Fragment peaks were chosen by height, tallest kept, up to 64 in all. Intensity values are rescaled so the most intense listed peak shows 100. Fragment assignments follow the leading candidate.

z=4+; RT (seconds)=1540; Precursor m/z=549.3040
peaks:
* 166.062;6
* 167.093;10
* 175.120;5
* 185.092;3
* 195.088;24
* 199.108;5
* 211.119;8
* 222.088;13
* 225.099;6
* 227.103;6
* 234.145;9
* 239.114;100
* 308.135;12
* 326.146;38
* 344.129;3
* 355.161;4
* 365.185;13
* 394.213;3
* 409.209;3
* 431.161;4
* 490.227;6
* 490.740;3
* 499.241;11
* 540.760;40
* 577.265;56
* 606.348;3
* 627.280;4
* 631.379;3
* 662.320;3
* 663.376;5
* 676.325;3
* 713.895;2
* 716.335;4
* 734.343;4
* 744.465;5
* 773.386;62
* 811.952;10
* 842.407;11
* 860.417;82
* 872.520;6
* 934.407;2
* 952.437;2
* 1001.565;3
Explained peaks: {"606.348": "y11^2+", "663.376": "y12^2+ +N", "713.895": "y13^2+ +T", "811.952": "y15^2+ +PV"}
Peptide candidates:
* SGTTPKPVTNATPGRTPLRDK (60%)
* other (40%)
Probably mixed in: THSPVPDMSK/2 at m/z 549.77, with y2 234.145, b2 239.114, b3 326.146, y3 365.185, y5 577.265, b7 734.343, y7 773.386, y8 860.417

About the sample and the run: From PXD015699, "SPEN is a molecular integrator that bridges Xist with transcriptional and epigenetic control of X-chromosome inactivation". Sample organism: Mus musculus. Sample details: material: nuclear extract; extract: GFP-trap immunoprecipitate. The sample was digested using trypsin. Fragmentation: HCD; instrument: Q Exactive HF-X.